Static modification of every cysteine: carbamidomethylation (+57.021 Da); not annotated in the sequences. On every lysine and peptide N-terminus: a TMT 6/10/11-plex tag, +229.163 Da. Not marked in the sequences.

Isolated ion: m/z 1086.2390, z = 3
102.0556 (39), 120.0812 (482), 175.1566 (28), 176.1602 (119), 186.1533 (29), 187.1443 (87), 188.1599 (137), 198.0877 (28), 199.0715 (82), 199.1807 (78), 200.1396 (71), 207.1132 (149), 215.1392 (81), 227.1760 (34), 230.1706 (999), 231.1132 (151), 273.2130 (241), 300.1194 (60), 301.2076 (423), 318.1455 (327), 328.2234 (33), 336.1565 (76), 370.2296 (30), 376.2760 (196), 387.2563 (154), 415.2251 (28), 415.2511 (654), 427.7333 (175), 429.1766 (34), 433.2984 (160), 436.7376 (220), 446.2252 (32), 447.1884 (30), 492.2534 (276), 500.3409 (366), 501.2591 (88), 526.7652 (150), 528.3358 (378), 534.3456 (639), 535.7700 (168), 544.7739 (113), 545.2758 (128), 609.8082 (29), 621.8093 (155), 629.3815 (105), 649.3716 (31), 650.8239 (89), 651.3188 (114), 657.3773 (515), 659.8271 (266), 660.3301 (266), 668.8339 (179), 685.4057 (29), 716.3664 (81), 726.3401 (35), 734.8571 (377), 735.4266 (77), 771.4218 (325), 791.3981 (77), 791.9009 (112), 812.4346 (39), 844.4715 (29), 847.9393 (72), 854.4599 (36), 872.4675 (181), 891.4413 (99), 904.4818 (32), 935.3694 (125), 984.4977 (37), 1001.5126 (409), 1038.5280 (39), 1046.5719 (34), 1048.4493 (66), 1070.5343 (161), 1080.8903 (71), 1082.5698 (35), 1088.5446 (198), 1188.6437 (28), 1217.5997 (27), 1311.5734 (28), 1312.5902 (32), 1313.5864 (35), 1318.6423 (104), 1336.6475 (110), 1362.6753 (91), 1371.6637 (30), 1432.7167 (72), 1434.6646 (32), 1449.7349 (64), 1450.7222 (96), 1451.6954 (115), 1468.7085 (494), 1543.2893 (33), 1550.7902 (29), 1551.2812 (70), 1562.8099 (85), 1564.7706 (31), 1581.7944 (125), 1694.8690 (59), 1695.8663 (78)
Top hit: ANIENTESFTLLIIPECNRYDTGK (0.99)
Mods: only the fixed ones
Molecular formula: C137[13C]8H232N34[15N]2O46S
Theoretical neutral mass: 3255.6851 Da
Intensity explained: 68%
Bond coverage: 21 of 23
Protein match: Titin (Ttn, A2ASS6)
Taxon: Mus musculus
Measured neutral mass: 3255.695 Da
Residues the ladder does not order: F9-T10, N18-R19
Matched peaks: 102.06 (imm(E)); 120.08 (imm(F)); 187.14 (internal-TL-28); 199.18 (internal-LL-28); 215.14 (internal-TL); 227.18 (internal-LL); 230.17 (whole tag); 273.21 (a1); 301.21 (b1); 318.15 (internal-SFT-18); 328.22 (internal-TLL); 336.16 (internal-SFT); 376.28 (y1); 387.26 (a2); 415.25 (b2); 433.30 (y2); 500.34 (a3); 528.34 (b3); 534.35 (y3); 621.81 (y8(2+)); 629.38 (a4); 649.37 (y4); 657.38 (b4); 726.34 (y10-17(2+)); 734.86 (y10(2+)); 771.42 (b5); 791.40 (y11(2+)); 791.90 (y11(2+) iso1); 812.43 (y5); 844.47 (a6); 847.94 (y12(2+)); 854.46 (b6-18); 872.47 (b6); 904.48 (y13(2+)); 1001.51 (b7); 1070.53 (b8-18); 1082.57 (y7); 1088.54 (b8); 1217.60 (b9-18); 1318.64 (b10-18); 1336.65 (b10); 1371.66 (y9); 1432.72 (b11-17); 1449.73 (b11); 1468.71 (y10); 1564.77 (y11-17); 1581.79 (y11); 1694.87 (y12); 1695.87 (y12 iso1)

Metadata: In terms of species, the sample is from Mus musculus. The sample: strain: C57BL/6 background; material: tibialis anterior muscle; health: mixed: healthy and Duchenne muscular dystrophy models; time: 80 weeks of age; multiplexed genotypes: wild type, mdx, mdx52 (3 mice each); fraction: IEF fraction 41. Enzymatic digestion was performed using trypsin. Which instrument and fragmentation? Q Exactive and HCD.